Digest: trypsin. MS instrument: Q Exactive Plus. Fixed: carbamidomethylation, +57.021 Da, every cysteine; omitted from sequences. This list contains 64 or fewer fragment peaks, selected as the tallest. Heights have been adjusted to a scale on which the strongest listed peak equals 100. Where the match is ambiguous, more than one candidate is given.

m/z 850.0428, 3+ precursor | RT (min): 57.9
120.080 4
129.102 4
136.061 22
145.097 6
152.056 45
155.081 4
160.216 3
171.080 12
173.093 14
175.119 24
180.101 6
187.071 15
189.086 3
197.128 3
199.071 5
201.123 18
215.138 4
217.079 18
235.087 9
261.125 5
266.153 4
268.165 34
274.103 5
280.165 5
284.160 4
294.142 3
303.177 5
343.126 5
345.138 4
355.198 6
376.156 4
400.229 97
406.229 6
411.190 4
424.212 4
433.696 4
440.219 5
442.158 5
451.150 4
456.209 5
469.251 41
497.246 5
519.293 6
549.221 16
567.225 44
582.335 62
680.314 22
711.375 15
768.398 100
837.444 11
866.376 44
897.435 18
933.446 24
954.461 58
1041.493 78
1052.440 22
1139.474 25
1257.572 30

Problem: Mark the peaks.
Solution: y7-H3PO4 at 768.398 | y3 at 400.229 | y10-H3PO4 at 1041.493 | y5-H3PO4 at 582.335 | y9-H3PO4 at 954.461 | y7 at 866.376 | y4 at 567.225 | y4-H3PO4 at 469.251 | b3-H2O at 268.165 | y12-H3PO4 at 1257.572 | y10 at 1139.474 | y1 at 175.119 | b10 at 933.446 | y9 at 1052.440 | y5 at 680.314 | y8-H3PO4 at 897.435 | internal LS at 201.123 | y4-H2O at 549.221 | internal GE at 187.071 | y6-H3PO4 at 711.375 | b2 at 173.093 | a2 at 145.097 | b4-H2O at 355.198 | y2 at 303.177 | internal LM(+15.99) at 261.125 | internal ESG at 274.103 | b2-H2O at 155.081 | internal M(+15.99)SES at 451.150 | internal DLM(+15.99) at 376.156 | internal TL at 215.138 | y7++ at 433.696 | internal ST at 189.086 | internal TL-H2O at 197.128

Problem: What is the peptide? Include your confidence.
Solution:
1. ATLSSTSGLDLM(+15.99)SESGEGEIS(+79.97)PQR, probability 0.99

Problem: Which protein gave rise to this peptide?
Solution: LIM domain only protein 7 (LMO7, Q8WWI1), residues 1006 to 1029.

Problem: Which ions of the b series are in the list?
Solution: b2 and b10.

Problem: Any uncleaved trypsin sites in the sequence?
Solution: No.